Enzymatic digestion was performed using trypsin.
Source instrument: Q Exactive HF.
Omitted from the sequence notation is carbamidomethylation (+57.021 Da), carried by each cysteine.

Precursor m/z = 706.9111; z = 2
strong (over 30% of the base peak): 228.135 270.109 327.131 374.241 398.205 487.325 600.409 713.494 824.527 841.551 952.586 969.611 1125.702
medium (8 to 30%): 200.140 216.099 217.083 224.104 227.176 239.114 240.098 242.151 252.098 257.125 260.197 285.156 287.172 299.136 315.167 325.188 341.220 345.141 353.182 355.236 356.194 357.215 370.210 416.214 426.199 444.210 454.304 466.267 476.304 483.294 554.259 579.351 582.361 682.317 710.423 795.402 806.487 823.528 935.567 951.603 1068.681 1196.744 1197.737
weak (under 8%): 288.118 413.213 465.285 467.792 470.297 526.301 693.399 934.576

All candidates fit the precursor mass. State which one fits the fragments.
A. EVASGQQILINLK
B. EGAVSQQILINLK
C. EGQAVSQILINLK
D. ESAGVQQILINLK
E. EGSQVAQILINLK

Answer: D

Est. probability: 0.99
Labelled peaks:
260.197,y2
374.241,y3
487.325,y4
600.409,y5
713.494,y6
841.551,y7
969.611,y8
1068.681,y9
1125.702,y10
1196.744,y11
217.083,b2
288.118,b3
345.141,b4
444.210,b5
357.215,y3-NH3
470.297,y4-NH3
824.527,y7-NH3
952.586,y8-NH3
270.109,b3-H2O
327.131,b4-H2O
426.199,b5-H2O
554.259,b6-H2O
682.317,b7-H2O
795.402,b8-H2O
416.214,a5
200.140,VQ-CO internal
216.099,SAG internal
227.176,IL internal
228.135,VQ internal
242.151,QI internal
257.125,QQ internal
285.156,GVQ internal
315.167,SAGV internal
341.220,LIN internal
355.236,QIL internal
356.194,VQQ internal
370.210,QQI internal
413.213,GVQQ internal
454.304,ILIN internal
483.294,QQIL internal
1197.737,y11 iso1